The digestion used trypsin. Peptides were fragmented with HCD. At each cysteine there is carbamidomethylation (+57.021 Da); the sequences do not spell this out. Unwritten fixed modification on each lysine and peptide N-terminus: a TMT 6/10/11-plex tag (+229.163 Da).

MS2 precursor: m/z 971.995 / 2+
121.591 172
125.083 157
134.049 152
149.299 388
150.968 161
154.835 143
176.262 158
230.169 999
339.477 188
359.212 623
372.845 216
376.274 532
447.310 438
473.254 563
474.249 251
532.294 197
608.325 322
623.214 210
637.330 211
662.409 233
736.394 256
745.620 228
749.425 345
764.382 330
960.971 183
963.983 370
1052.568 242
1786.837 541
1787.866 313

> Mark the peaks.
{"whole tag": 230.17, "b1": 359.21, "b2": 473.25, "y1": 376.27, "y2": 447.31, "y5": 749.43, "b4": 764.38, "a3": 608.33, "y7-NH3^2+": 474.25, "y4": 662.41}

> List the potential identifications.
ENYQQSSQSSQAK
Estimated probability: 0.99

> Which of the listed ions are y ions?
y1, y2, y4 and y5.